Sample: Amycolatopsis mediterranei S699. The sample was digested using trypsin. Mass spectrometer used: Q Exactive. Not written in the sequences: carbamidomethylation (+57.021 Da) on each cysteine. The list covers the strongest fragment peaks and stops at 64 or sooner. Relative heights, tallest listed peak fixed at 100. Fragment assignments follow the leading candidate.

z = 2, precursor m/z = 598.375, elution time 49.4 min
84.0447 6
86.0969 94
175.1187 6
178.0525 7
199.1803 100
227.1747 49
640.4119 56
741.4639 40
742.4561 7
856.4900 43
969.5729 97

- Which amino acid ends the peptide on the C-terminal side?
  Arginine (R)

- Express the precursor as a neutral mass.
  The expression (m/z − 1.00728) × 2 evaluates to 1194.735 Da.

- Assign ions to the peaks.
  {"y1 +R": 175.1187, "y6": 640.4119, "y7 +T": 741.4639, "y8 +D": 856.4900, "y9 +L": 969.5729, "b2 +LI": 227.1747, "a2": 199.1803, "imm(L/I)": 86.0969}

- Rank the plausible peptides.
  LILDTPALLAR
Est. probability: 99%

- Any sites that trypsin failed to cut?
  Missed cleavages: none.

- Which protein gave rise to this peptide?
  TetR family transcriptional regulator (RAM_28705, A0A9R0UAZ6), residues 119 to 129.